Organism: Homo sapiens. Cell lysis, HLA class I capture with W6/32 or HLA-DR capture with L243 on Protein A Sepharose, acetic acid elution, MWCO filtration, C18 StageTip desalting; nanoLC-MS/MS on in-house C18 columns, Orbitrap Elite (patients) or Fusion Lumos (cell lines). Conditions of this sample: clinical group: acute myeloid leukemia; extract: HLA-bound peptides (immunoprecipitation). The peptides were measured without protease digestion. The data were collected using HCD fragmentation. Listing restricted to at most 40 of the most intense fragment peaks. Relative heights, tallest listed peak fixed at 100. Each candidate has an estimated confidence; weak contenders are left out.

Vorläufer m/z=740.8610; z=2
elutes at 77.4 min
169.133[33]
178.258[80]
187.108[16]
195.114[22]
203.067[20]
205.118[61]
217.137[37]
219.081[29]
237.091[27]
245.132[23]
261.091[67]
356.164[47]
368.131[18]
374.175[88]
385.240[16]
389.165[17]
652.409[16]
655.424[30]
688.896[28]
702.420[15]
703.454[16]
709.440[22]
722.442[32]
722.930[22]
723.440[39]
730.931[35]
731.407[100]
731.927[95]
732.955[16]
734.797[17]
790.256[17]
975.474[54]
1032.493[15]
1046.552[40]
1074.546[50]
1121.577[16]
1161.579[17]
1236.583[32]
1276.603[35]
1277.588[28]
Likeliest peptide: LMDMRLSQVSDSV, probability 0.99
Modified residues: none; Formula: C60H105N17O22S2; Calculated mass: 1479.7062 Da; Intensity explained: 29%; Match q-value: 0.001; Species: Homo sapiens; Order taken from the database: L1-M2, M4-Q8, S12-V13
Identified fragments:
205.118	y(2)
1121.577	y(10)
1236.583	y(11)
245.132	b(2)
975.474	b(8)
1074.546	b(9)
1161.579	b(10)
1276.603	b(11)
187.108	y(2)-18
389.165	y(4)-18
217.137	a(2)
1046.552	a(9)